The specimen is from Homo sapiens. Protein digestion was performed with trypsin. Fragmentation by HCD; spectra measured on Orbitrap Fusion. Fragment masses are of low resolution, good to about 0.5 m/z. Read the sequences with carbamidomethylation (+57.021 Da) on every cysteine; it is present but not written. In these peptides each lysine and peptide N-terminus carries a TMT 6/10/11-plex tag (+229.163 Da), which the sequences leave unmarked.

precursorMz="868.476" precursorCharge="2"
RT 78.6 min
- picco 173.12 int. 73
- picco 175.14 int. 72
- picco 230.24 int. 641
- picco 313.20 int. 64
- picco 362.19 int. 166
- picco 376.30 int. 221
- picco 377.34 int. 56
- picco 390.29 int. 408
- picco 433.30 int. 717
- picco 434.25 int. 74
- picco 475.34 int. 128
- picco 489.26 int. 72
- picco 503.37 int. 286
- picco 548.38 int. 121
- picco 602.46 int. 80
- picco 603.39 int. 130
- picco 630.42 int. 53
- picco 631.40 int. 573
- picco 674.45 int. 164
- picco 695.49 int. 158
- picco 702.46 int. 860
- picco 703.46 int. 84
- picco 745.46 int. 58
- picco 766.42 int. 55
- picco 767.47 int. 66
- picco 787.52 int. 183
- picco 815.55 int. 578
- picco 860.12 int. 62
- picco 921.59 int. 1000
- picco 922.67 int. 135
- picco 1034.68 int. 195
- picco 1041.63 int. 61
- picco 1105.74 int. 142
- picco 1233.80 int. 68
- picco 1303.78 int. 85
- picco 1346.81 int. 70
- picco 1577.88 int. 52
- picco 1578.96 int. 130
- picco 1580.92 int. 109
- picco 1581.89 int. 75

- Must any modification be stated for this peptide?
  Negative.

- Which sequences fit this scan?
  {"CIQALPEFDGK": "99%"}

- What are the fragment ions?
  - a1, 362.19
- y1, 376.30
- y1 iso1, 377.34
- b1, 390.29
- y2, 433.30
- y2 iso1, 434.25
- a2, 475.34
- b2, 503.37
- y3, 548.38
- a3, 603.39
- b3, 631.40
- a4, 674.45
- y4, 695.49
- b4, 702.46
- b4 iso1, 703.46
- a5, 787.52
- b5, 815.55
- y6, 921.59
- y6 iso1, 922.67
- y7, 1034.68
- b7, 1041.63
- y8, 1105.74
- y9, 1233.80
- b9, 1303.78
- y10, 1346.81

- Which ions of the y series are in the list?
  y1, y2, y3, y4, y6, y7, y8, y9 and y10.

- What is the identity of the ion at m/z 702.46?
  The ion b4 gives the peak at m/z 702.46; it corresponds to the first 4 residues (CIQA), charge 1+.